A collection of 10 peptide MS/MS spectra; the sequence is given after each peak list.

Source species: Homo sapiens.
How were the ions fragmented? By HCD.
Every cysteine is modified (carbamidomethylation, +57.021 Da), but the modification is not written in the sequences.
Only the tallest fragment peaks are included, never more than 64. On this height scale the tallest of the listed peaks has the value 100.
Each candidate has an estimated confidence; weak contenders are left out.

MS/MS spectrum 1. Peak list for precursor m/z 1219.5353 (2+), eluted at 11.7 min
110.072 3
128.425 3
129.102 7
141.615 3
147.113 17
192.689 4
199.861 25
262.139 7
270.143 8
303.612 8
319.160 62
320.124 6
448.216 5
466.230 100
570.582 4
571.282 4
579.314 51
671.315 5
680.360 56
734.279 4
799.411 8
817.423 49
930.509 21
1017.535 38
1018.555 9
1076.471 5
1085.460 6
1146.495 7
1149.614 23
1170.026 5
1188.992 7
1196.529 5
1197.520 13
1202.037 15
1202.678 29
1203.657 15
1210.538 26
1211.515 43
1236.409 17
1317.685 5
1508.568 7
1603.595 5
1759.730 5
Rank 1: (ac)-CVADESAENCDKSLHTLFGDK, probable, 85%
Molecular formula: C100H156N28O39S2 | Matched intensity: 63% | Protein match: Albumin (ALB, P02768) | Residues: 77-97 | Protein's organism: Homo sapiens | Precursor neutral mass: 2437.056 Da
Peak assignments: 110.072 [H immonium], 129.102 [y1-18], 147.113 [y1], 262.139 [y2], 319.160 [y3], 320.124 [internal FGD], 448.216 [y4-18], 466.230 [y4], 579.314 [y5], 680.360 [y6], 799.411 [y7-18], 817.423 [y7], 930.509 [y8], 1017.535 [y9], 1146.495 [b20(2+)], 1210.538 [parent-18(2+)], 1508.568 [b13]

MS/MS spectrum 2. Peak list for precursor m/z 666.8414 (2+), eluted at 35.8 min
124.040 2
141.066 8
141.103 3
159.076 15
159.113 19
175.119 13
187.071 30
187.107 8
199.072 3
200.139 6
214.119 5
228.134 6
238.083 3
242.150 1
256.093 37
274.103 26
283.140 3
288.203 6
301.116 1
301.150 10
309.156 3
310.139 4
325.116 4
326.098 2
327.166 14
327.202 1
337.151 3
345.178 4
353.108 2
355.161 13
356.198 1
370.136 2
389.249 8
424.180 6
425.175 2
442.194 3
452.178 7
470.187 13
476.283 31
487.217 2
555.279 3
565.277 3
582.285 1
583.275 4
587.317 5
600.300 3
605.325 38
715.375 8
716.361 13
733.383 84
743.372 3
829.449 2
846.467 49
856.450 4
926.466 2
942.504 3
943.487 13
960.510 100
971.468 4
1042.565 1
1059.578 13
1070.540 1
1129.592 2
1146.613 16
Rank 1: GESVNLQESTLR, secure, 99%
Molecular formula: C54H93N17O22 | Matched intensity: 86% | Protein match: DNA repair protein XRCC2 (XRCC2, O43543) | Residues: 163-174 | Protein's organism: Homo sapiens | Precursor neutral mass: 1331.668 Da
Peak assignments: 159.076 [a2], 159.113 [internal SV-28], 175.119 [y1], 187.071 [b2], 187.107 [internal SV], 200.139 [internal NL-28], 214.119 [internal VN], 228.134 [internal NL], 242.150 [internal LQ], 256.093 [b3-18], 274.103 [b3], 283.140 [internal SVN-18], 288.203 [y2], 301.150 [internal SVN], 327.202 [internal VNL], 355.161 [b4-18], 389.249 [y3], 470.187 [b5-17], 476.283 [y4], 487.217 [b5], 582.285 [b6-18], 583.275 [b6-17], 587.317 [y5-18], 600.300 [b6], 605.325 [y5], 715.375 [y6-18], 716.361 [y6-17], 733.383 [y6], 829.449 [y7-17], 846.467 [y7], 942.504 [y8-18], 943.487 [y8-17], 960.510 [y8], 1059.578 [y9], 1129.592 [y10-17], 1146.613 [y10]

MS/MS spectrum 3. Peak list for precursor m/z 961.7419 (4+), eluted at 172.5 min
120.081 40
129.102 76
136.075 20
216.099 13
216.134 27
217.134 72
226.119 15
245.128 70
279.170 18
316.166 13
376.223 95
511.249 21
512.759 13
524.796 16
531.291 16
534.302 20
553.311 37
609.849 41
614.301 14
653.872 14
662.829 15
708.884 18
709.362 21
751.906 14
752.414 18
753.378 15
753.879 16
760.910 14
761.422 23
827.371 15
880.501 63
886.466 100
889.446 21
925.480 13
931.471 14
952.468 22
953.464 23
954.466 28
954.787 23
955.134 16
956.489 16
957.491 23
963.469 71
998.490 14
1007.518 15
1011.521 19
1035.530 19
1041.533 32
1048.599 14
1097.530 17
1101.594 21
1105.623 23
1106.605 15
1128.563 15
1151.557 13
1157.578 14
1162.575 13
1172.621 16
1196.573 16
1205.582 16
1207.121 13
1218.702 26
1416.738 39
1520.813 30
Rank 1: LGQRPLSQPAGISTNPFM(ox)TGPSSSPFASKPPTTNPFL, probable, 90%
Molecular formula: C172H267N45O53S | Matched intensity: 60% | Protein match: Arf-GAP domain and FG repeat-containing protein 2 (AGFG2, O95081) | Residues: 445-481 | Protein's organism: Homo sapiens | Precursor neutral mass: 3842.938 Da
Peak assignments: 120.081 [F immonium], 216.099 [internal SQ], 216.134 [internal SK], 217.134 [internal PF-28], 226.119 [internal QP], 245.128 [internal PF], 279.170 [y2], 316.166 [internal PFA], 376.223 [y3], 511.249 [internal PPTTN], 524.796 [b10(2+)], 531.291 [internal PFASK], 553.311 [b11(2+)], 609.849 [b12(2+)], 708.884 [y13(2+)], 751.906 [b15-18(2+)], 752.414 [b15-17(2+)], 760.910 [b15(2+)], 880.501 [b8], 886.466 [y8], 956.489 [b18(2+)], 957.491 [parent-17(4+)], 998.490 [b19-17(2+)], 1035.530 [b20(2+)], 1048.599 [b10], 1101.594 [y10], 1105.623 [b11], 1162.575 [y22(2+)], 1172.621 [y11], 1205.582 [b24-18(2+)], 1218.702 [b12], 1416.738 [y13], 1520.813 [b15]

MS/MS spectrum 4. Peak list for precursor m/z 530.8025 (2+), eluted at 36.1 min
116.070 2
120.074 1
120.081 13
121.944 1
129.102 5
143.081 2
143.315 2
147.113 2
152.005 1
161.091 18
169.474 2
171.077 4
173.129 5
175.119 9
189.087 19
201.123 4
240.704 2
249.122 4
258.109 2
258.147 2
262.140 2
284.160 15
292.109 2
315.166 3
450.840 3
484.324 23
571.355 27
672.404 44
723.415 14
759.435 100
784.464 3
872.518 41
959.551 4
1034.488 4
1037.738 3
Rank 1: TSLSTSPLVR, secure, 99%
Molecular formula: C45H81N13O16 | Matched intensity: 81% | Protein match: Zinc finger protein 704 (ZNF704, Q6ZNC4) | Residues: 92-101 | Protein's organism: Homo sapiens | Precursor neutral mass: 1059.590 Da
Peak assignments: 161.091 [a2], 171.077 [b2-18], 173.129 [internal SL-28], 175.119 [y1], 189.087 [b2], 201.123 [internal SL], 284.160 [b3-18], 484.324 [y4], 571.355 [y5], 672.404 [y6], 759.435 [y7], 872.518 [y8], 959.551 [y9]

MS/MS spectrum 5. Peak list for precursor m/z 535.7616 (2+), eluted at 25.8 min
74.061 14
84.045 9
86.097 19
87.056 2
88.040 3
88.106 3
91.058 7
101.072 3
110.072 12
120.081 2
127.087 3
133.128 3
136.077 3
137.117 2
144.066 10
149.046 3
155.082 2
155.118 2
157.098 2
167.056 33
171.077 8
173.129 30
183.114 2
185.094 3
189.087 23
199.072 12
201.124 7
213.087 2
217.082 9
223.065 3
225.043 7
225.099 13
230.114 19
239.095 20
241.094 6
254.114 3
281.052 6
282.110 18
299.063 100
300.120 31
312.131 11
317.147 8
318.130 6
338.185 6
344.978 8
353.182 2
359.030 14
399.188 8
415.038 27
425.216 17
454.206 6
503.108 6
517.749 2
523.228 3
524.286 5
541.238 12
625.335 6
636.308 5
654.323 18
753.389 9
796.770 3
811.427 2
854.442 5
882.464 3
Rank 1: DTTVISHSPN, secure, 99%
Molecular formula: C44H71N13O18 | Matched intensity: 40% | Protein match: Angiomotin (AMOT, Q4VCS5) | Residues: 707-716 | Protein's organism: Homo sapiens | Precursor neutral mass: 1069.509 Da
Peak assignments: 74.061 [T immonium], 86.097 [L/I immonium], 87.056 [N immonium], 88.040 [a1], 110.072 [H immonium], 189.087 [a2], 199.072 [b2-18], 213.087 [y2-17], 217.082 [b2], 230.114 [y2], 300.120 [b3-18], 312.131 [internal SHS], 317.147 [y3], 318.130 [b3], 338.185 [internal ISH], 399.188 [b4-18], 425.216 [internal ISHS], 454.206 [y4], 523.228 [y5-18], 541.238 [y5], 636.308 [y6-18], 654.323 [y6], 753.389 [y7], 854.442 [y8]

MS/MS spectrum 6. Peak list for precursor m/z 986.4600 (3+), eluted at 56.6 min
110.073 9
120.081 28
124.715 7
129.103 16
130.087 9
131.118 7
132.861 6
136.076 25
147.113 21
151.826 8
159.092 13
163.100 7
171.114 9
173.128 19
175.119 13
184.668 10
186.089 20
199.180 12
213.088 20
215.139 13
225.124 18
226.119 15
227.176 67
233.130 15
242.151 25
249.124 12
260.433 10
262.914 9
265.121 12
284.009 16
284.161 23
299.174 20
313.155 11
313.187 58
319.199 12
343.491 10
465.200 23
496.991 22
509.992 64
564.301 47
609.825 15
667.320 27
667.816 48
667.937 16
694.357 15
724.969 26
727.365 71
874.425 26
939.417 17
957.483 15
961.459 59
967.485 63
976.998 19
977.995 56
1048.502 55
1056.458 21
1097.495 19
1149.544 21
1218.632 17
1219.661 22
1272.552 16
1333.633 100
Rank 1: QAVMCIISTIMESCPSTSSFYSSATAK, probable, 90%
Molecular formula: C124H201N31O44S4 | Matched intensity: 36% | Protein match: E3 ubiquitin-protein ligase HUWE1 (HUWE1, Q7Z6Z7) | Residues: 2177-2203 | Protein's organism: Homo sapiens | Precursor neutral mass: 2956.358 Da
Peak assignments: 120.081 [F immonium], 129.103 [y1-18], 130.087 [y1-17], 136.076 [Y immonium], 147.113 [y1], 299.174 [b3], 319.199 [y3], 564.301 [y6], 667.320 [y13(2+)], 727.365 [y7], 874.425 [y8], 961.459 [y9], 1048.502 [y10], 1149.544 [y11], 1333.633 [y13]

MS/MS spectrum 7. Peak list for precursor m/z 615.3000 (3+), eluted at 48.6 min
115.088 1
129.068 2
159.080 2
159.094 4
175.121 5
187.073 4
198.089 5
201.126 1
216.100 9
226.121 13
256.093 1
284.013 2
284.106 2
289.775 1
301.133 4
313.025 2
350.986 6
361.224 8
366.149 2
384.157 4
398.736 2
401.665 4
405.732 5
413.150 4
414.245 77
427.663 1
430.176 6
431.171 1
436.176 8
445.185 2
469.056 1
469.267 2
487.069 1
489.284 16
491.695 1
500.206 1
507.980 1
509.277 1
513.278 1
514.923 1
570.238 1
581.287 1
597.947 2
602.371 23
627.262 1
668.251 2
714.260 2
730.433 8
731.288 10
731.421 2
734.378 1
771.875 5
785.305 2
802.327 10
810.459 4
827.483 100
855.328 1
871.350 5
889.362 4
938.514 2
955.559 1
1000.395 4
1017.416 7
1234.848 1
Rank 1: WNEWDASQPQLQSVR, secure, 99%
Molecular formula: C81H118N24O26 | Matched intensity: 83% | Protein match: Beta-crystallin B3 (CRYBB3, P26998) | Residues: 181-195 | Protein's organism: Homo sapiens | Precursor neutral mass: 1842.878 Da
Peak assignments: 159.080 [internal AS], 159.094 [W immonium], 175.121 [y1], 187.073 [internal DA], 198.089 [internal SQ-18], 216.100 [internal SQ], 226.121 [internal QP], 284.106 [b2-17], 301.133 [b2], 361.224 [y3], 405.732 [y7-17(2+)], 413.150 [b3-17], 414.245 [y7(2+)], 430.176 [b3], 469.267 [y8-18(2+)], 489.284 [y4], 513.278 [y9-17(2+)], 602.371 [y5], 714.260 [b5-17], 730.433 [y6], 731.288 [b5], 785.305 [b6-17], 802.327 [b6], 810.459 [y7-17], 827.483 [y7], 871.350 [b7-18], 889.362 [b7], 938.514 [y8-17], 1000.395 [b8-17], 1017.416 [b8]

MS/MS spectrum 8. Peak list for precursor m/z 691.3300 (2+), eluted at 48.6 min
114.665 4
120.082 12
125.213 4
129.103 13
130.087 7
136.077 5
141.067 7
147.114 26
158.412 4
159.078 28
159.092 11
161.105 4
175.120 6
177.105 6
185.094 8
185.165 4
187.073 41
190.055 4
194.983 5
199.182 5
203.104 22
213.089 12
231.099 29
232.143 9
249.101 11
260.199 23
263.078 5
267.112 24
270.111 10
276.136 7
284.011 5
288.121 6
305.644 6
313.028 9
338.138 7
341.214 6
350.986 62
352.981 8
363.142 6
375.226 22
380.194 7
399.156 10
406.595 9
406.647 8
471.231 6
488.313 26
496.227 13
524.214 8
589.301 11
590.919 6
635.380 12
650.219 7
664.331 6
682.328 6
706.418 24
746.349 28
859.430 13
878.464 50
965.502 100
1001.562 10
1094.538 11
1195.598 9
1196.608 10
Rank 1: GETESGDAFLDLK, probable, 90%
Molecular formula: C59H92N14O24 | Matched intensity: 59% | Protein match: Eukaryotic translation initiation factor 4E transporter (EIF4ENIF1, Q9NRA8) | Residues: 7-19 | Protein's organism: Homo sapiens | Precursor neutral mass: 1380.645 Da
Peak assignments: 120.082 [F immonium], 129.103 [y1-18], 130.087 [y1-17], 147.114 [y1], 159.078 [a2], 187.073 [b2], 203.104 [internal ET-28], 213.089 [internal ET-18], 231.099 [internal ET], 260.199 [y2], 270.111 [b3-18], 288.121 [b3], 375.226 [y3], 399.156 [b4-18], 488.313 [y4], 589.301 [y11-18(2+)], 635.380 [y5], 682.328 [parent-18(2+)], 706.418 [y6], 878.464 [y8], 965.502 [y9], 1094.538 [y10], 1195.598 [y11], 1196.608 [y11+i]

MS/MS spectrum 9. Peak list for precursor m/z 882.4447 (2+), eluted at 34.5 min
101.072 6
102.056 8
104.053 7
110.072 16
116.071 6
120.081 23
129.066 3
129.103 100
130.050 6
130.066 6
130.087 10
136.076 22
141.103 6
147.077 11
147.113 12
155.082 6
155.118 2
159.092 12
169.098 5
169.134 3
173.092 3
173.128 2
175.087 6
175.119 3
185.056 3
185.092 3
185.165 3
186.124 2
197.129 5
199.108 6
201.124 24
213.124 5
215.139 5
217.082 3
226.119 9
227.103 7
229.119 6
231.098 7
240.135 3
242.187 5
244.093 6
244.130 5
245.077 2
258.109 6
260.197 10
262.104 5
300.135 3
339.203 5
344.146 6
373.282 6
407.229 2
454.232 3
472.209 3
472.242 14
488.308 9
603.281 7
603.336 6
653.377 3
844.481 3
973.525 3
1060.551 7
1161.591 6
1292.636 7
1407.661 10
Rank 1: DLKDMTSEQLDDILK, secure, 99%
Molecular formula: C74H126N18O29S | Matched intensity: 54% | Protein match: Sodium/potassium-transporting ATPase subunit alpha-1 (ATP1A1, P05023) | Residues: 669-683 | Protein's organism: Homo sapiens | Precursor neutral mass: 1762.875 Da
Peak assignments: 101.072 [Q immonium], 102.056 [E immonium], 104.053 [M immonium], 129.103 [y1-18], 130.087 [y1-17], 147.113 [y1], 201.124 [a2], 229.119 [b2], 242.187 [y2-18], 260.197 [y2], 339.203 [b3-18], 344.146 [internal LDD], 373.282 [y3], 454.232 [b4-18], 472.242 [b4], 488.308 [y4], 603.281 [b5], 603.336 [y5], 844.481 [y7], 973.525 [y8], 1060.551 [y9], 1161.591 [y10], 1292.636 [y11], 1407.661 [y12]

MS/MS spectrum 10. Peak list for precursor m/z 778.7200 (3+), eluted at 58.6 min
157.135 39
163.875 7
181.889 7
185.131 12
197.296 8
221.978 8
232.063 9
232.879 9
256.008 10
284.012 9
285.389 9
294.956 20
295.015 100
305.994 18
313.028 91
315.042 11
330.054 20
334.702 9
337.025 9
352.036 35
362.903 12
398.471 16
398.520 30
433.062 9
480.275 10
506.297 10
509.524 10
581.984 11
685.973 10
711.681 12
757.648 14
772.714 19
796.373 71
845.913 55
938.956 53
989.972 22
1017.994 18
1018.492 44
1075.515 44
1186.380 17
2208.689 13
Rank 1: AIN(deam)GTWVGYEFPGYRGRQYV, probable, 90%
Molecular formula: C109H152N28O30 | Matched intensity: 38% | Protein match: Beta-crystallin B3 (CRYBB3, P26998) | Residues: 153-172 | Protein's organism: Homo sapiens | Precursor neutral mass: 2333.138 Da
Peak assignments: 157.135 [a2], 185.131 [b2], 772.714 [parent-18(3+)], 796.373 [y13(2+)], 845.913 [y14(2+)], 938.956 [y15(2+)], 1017.994 [y17(2+)], 1018.492 [b18-18(2+)], 1075.515 [y18(2+)]